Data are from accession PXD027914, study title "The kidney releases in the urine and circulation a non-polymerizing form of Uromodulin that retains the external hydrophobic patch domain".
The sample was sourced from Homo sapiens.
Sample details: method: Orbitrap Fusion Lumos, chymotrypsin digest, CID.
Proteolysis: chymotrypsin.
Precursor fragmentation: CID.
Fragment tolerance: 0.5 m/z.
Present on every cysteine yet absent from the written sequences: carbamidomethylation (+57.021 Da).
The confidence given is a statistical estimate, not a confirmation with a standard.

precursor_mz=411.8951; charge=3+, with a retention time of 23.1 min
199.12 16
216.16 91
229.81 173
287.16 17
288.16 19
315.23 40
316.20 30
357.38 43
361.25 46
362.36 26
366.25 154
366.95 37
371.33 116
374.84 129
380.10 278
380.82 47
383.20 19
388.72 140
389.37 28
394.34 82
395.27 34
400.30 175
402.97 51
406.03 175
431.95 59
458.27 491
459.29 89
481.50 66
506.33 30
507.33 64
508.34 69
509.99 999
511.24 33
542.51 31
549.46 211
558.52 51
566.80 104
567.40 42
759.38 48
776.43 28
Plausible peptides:
* TNGVRTFPSVR (99%)
Monoisotopic mass: 1232.6626 Da
Intensity explained: 63%
Cleavages seen: 5 of 10
Specificity: one end was not made by the enzyme
Stretches of unproven order: G3-V4, R5-F7, S9-R11
Annotation: b2 (216.16), y4^2 (229.81), y3 (361.25), b7-H2O^2 or b7-NH3^2 (380.10), b7^2 (388.72), parent-H2O^3 (406.03), y7^2 (431.95), y4 (458.27), y4 isotope (459.29), y9^2 (509.99), b5-NH3 (511.24), y10^2 (566.80), b7-NH3 (759.38), b7 (776.43)